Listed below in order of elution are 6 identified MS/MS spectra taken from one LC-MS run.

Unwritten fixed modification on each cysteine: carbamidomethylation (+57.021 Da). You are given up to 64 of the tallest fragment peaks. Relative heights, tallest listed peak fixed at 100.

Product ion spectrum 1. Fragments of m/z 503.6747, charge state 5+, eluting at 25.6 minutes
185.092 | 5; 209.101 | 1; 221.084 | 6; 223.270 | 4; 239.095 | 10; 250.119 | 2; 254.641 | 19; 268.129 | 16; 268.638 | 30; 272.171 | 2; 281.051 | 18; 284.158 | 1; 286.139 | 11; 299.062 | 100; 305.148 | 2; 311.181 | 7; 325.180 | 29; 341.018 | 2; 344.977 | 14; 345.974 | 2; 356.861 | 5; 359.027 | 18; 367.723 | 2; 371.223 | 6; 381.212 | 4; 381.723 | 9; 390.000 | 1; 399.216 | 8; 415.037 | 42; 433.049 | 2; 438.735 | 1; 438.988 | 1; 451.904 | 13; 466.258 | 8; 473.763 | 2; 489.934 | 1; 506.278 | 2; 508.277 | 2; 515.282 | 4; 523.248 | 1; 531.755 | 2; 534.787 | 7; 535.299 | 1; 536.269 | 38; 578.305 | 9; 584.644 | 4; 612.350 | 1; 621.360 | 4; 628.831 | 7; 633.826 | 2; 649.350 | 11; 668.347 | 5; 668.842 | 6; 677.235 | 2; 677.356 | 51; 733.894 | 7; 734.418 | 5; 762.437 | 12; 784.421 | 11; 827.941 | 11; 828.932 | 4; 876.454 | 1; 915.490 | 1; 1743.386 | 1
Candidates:
* RNQHLLPSTLPTSHGYVSPRPR with an M+1 precursor: 99%
Assigned peaks:
m/z 272.17: y(2)
m/z 612.35: y(5)
m/z 466.26: y(8)^2
m/z 534.79: y(9)^2
m/z 356.86: y(9)^3
m/z 578.31: y(10)^2
m/z 628.83: y(11)^2
m/z 677.36: y(12)^2
m/z 451.90: y(12)^3
m/z 733.89: y(13)^2
m/z 784.42: y(14)^2
m/z 827.94: y(15)^2
m/z 876.45: y(16)^2
m/z 584.64: y(16)^3
m/z 399.22: b(3)
m/z 536.27: b(4)
m/z 268.64: b(4)^2
m/z 649.35: b(5)
m/z 325.18: b(5)^2
m/z 762.44: b(6)
m/z 381.72: b(6)^2
m/z 473.76: b(8)^2
m/z 668.35: y(12)-H2O^2
m/z 668.84: y(12)-NH3^2
m/z 515.28: b(9)-H2O^2
m/z 508.28: a(4)
m/z 621.36: a(5)
m/z 185.09: int PS
m/z 268.13: int PST-H2O
m/z 284.16: int VSP
m/z 286.14: int PST

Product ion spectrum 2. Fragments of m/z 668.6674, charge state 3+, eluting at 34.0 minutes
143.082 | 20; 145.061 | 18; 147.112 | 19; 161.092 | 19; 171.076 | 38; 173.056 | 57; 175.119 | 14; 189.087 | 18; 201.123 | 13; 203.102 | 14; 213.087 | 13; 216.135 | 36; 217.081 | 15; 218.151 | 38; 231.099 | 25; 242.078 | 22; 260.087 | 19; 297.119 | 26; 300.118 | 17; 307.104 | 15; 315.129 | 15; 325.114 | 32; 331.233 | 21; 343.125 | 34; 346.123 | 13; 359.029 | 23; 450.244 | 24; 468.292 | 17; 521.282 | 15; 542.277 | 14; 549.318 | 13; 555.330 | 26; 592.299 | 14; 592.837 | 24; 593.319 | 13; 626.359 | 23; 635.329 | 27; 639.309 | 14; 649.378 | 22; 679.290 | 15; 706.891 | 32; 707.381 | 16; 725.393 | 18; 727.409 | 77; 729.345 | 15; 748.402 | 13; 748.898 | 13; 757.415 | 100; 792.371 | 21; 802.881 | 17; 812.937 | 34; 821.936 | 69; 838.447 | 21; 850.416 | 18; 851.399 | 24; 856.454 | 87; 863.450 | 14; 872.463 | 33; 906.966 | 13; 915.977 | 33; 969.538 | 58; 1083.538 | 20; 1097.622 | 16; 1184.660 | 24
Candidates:
* GDSTETDLSKIETASHIAK with an M+1 precursor: 99%
Assigned peaks:
m/z 147.11: y(1)
m/z 218.15: y(2)
m/z 331.23: y(3)
m/z 468.29: y(4)
m/z 555.33: y(5)
m/z 626.36: y(6)
m/z 727.41: y(7)
m/z 856.45: y(8)
m/z 969.54: y(9)
m/z 1097.62: y(10)
m/z 549.32: y(10)^2
m/z 1184.66: y(11)
m/z 592.84: y(11)^2
m/z 649.38: y(12)^2
m/z 706.89: y(13)^2
m/z 757.42: y(14)^2
m/z 821.94: y(15)^2
m/z 872.46: y(16)^2
m/z 915.98: y(17)^2
m/z 173.06: b(2)
m/z 260.09: b(3)
m/z 201.12: y(2)-NH3
m/z 838.45: y(8)-H2O
m/z 748.40: y(14)-H2O^2
m/z 748.90: y(14)-NH3^2
m/z 812.94: y(15)-H2O^2
m/z 863.45: y(16)-H2O^2
m/z 906.97: y(17)-H2O^2
m/z 242.08: b(3)-H2O
m/z 343.13: b(4)-H2O
m/z 145.06: a(2)
m/z 161.09: int ST-CO
m/z 171.08: int ST-H2O
m/z 189.09: int ST
m/z 203.10: int TE-CO
m/z 213.09: int TE-H2O
m/z 216.14: int SK
m/z 217.08: int TD
m/z 231.10: int TE
m/z 346.12: int ETD

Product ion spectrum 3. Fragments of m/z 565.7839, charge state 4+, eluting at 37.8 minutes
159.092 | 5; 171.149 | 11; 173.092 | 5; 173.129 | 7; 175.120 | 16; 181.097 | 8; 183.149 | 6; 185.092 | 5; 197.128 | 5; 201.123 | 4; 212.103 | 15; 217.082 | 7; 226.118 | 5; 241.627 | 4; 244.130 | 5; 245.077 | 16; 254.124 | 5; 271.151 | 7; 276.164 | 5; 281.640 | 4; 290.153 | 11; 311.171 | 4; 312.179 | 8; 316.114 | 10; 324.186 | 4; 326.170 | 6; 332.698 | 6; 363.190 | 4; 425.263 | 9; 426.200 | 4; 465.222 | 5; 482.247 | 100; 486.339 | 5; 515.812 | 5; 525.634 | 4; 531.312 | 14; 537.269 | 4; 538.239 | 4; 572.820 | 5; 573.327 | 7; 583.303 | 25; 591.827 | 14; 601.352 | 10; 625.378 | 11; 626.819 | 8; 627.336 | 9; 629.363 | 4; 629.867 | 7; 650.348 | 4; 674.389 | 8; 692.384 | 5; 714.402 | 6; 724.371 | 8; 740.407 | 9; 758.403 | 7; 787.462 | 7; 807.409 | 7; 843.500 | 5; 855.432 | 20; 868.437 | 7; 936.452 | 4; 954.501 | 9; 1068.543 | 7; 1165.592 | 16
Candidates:
* NRPNPLDEASPNVDDSILHR with an M+1 precursor: 99%
Assigned peaks:
m/z 175.12: y(1)
m/z 312.18: y(2)
m/z 425.26: y(3)
m/z 625.38: y(5)
m/z 740.41: y(6)
m/z 855.43: y(7)
m/z 954.50: y(8)
m/z 1068.54: y(9)
m/z 1165.59: y(10)
m/z 583.30: y(10)^2
m/z 626.82: y(11)^2
m/z 271.15: b(2)
m/z 482.25: b(4)
m/z 241.63: b(4)^2
m/z 290.15: b(5)^2
m/z 692.38: b(6)
m/z 807.41: b(7)
m/z 936.45: b(8)
m/z 254.12: b(2)-NH3
m/z 465.22: b(4)-NH3
m/z 281.64: b(5)-NH3^2
m/z 173.13: int SI-CO
m/z 185.09: int SP
m/z 201.12: int SI
m/z 212.10: int PN
m/z 217.08: int DE-CO
m/z 245.08: int DE
m/z 311.17: int PNV
m/z 316.11: int DEA
m/z 326.17: int PLD
m/z 426.20: int PNVD
m/z 537.27: int PNPLD

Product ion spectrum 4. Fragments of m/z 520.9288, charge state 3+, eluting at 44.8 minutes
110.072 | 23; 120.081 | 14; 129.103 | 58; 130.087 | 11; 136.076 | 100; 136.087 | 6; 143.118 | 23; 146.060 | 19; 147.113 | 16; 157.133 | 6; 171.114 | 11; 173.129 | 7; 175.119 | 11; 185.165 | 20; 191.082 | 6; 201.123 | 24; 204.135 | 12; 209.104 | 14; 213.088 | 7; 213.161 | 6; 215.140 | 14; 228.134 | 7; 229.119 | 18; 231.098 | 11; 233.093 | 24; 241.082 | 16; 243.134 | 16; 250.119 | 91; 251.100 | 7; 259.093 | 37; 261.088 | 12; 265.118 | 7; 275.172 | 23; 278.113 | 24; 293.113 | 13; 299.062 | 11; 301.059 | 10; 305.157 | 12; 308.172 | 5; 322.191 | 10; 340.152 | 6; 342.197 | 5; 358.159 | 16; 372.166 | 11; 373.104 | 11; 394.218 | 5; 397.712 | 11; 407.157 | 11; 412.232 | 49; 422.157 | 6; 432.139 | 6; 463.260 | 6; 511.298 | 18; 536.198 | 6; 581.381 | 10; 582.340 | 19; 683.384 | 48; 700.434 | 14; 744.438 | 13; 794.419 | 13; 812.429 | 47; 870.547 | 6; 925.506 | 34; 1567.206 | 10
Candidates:
* NYEEVIETAVHAGK with an M+1 precursor: 99%
Assigned peaks:
m/z 147.11: y(1)
m/z 204.14: y(2)
m/z 275.17: y(3)
m/z 412.23: y(4)
m/z 511.30: y(5)
m/z 582.34: y(6)
m/z 683.38: y(7)
m/z 342.20: y(7)^2
m/z 812.43: y(8)
m/z 925.51: y(9)
m/z 463.26: y(9)^2
m/z 278.11: b(2)
m/z 407.16: b(3)
m/z 536.20: b(4)
m/z 129.10: y(1)-H2O
m/z 130.09: y(1)-NH3
m/z 394.22: y(4)-H2O
m/z 794.42: y(8)-H2O
m/z 397.71: y(8)-H2O^2
m/z 261.09: b(2)-NH3
m/z 250.12: a(2)
m/z 143.12: int AV-CO
m/z 171.11: int AV
m/z 185.17: int VI-CO
m/z 201.12: int EV-CO
m/z 209.10: int HA
m/z 213.09: int ET-H2O
m/z 213.16: int VI
m/z 215.14: int IE-CO
m/z 229.12: int EV
m/z 231.10: int ET
m/z 241.08: int EE-H2O
m/z 243.13: int IE
m/z 259.09: int EE
m/z 265.12: int YE-CO
m/z 293.11: int YE
m/z 308.17: int AVH
m/z 340.15: int EEV-H2O
m/z 358.16: int EEV
m/z 422.16: int YEE
m/z 110.07: imm H
m/z 136.08: imm Y

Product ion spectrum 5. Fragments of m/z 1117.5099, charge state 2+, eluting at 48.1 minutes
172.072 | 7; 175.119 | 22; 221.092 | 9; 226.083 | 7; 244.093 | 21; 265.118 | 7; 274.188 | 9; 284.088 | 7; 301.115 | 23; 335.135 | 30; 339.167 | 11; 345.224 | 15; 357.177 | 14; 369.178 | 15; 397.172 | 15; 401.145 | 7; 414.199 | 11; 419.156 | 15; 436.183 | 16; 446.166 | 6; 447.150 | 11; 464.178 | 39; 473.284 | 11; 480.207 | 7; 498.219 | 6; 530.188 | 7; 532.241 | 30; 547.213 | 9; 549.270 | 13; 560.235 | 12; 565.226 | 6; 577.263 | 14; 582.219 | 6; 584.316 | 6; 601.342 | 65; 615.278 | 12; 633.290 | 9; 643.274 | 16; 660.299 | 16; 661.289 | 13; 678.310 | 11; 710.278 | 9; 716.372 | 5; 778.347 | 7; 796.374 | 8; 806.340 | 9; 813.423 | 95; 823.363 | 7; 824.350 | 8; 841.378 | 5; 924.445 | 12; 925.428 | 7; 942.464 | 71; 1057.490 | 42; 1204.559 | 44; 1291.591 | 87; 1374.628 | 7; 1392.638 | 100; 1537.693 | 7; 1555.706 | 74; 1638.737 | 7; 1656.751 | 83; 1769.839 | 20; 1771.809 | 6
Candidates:
* YGNELTYTSFDEPDQQAVR with an M+1 precursor: 99%
Assigned peaks:
m/z 175.12: y(1)
m/z 274.19: y(2)
m/z 345.22: y(3)
m/z 473.28: y(4)
m/z 601.34: y(5)
m/z 716.37: y(6)
m/z 813.42: y(7)
m/z 942.46: y(8)
m/z 1057.49: y(9)
m/z 1204.56: y(10)
m/z 1291.59: y(11)
m/z 1392.64: y(12)
m/z 1555.71: y(13)
m/z 1656.75: y(14)
m/z 1769.84: y(15)
m/z 221.09: b(2)
m/z 335.14: b(3)
m/z 464.18: b(4)
m/z 577.26: b(5)
m/z 678.31: b(6)
m/z 841.38: b(7)
m/z 584.32: y(5)-NH3
m/z 1374.63: y(12)-H2O
m/z 1537.69: y(13)-H2O
m/z 1638.74: y(14)-H2O
m/z 446.17: b(4)-H2O
m/z 447.15: b(4)-NH3
m/z 560.24: b(5)-NH3
m/z 660.30: b(6)-H2O
m/z 661.29: b(6)-NH3
m/z 823.36: b(7)-H2O
m/z 824.35: b(7)-NH3
m/z 436.18: a(4)
m/z 549.27: a(5)
m/z 172.07: int GN
m/z 226.08: int NE-H2O
m/z 244.09: int NE
m/z 265.12: int TY
m/z 301.12: int GNE
m/z 339.17: int NEL-H2O
m/z 357.18: int NEL
m/z 414.20: int GNEL

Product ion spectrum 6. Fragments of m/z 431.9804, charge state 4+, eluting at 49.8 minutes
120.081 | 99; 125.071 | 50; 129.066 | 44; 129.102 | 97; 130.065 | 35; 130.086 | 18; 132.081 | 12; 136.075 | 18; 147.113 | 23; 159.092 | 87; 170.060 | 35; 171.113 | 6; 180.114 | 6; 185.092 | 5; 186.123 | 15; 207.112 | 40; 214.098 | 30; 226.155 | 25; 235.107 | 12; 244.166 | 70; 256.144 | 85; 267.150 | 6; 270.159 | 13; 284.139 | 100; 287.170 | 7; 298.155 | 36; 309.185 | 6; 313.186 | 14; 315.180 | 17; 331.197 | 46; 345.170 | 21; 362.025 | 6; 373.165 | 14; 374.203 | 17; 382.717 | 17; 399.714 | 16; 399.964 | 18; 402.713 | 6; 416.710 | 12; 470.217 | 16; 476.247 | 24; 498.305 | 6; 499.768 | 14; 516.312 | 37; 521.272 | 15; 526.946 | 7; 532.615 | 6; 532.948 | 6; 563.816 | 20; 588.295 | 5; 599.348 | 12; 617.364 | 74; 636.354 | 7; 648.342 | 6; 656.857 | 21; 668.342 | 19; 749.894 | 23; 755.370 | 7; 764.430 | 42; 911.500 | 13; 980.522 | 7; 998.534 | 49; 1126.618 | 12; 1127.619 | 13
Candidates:
* GAPWWKSFFTGKSPK with an M+1 precursor: 99%
Assigned peaks:
m/z 147.11: y(1)
m/z 244.17: y(2)
m/z 331.20: y(3)
m/z 516.31: y(5)
m/z 617.36: y(6)
m/z 309.19: y(6)^2
m/z 764.43: y(7)
m/z 382.72: y(7)^2
m/z 911.50: y(8)
m/z 998.53: y(9)
m/z 499.77: y(9)^2
m/z 1126.62: y(10)
m/z 563.82: y(10)^2
m/z 656.86: y(11)^2
m/z 749.89: y(12)^2
m/z 532.62: y(13)^3
m/z 399.71: y(13)^4
m/z 129.07: b(2)
m/z 129.10: y(1)-H2O
m/z 130.09: y(1)-NH3
m/z 226.16: y(2)-H2O
m/z 313.19: y(3)-H2O
m/z 498.31: y(5)-H2O
m/z 599.35: y(6)-H2O
m/z 374.20: y(7)-NH3^2
m/z 980.52: y(9)-H2O
m/z 648.34: y(11)-NH3^2
m/z 185.09: int SP
m/z 186.12: int GK
m/z 207.11: int SF-CO
m/z 235.11: int SF
m/z 256.14: int PW-CO
m/z 284.14: int PW
m/z 287.17: int TGK
m/z 315.18: int WK
m/z 345.17: int WW-CO
m/z 373.17: int WW
m/z 470.22: int PWW
m/z 588.30: int WWKS
m/z 120.08: imm F
m/z 159.09: imm W
m/z 399.96: y(13)^4 M+1
m/z 532.95: y(13)^3 M+1
m/z 1127.62: y(10) M+1

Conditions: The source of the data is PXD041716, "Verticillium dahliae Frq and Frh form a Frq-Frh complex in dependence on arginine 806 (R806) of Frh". The sample is from Verticillium dahliae JR2. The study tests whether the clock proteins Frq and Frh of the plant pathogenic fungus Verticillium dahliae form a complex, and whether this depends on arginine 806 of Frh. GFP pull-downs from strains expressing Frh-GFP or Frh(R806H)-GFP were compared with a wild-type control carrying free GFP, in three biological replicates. Experimental condition: strain: JR2; material: mycelium; medium: simulated xylem medium (liquid); time: 2 days. Proteolysis was carried out with trypsin. How were the spectra acquired? On Q Exactive HF, using HCD.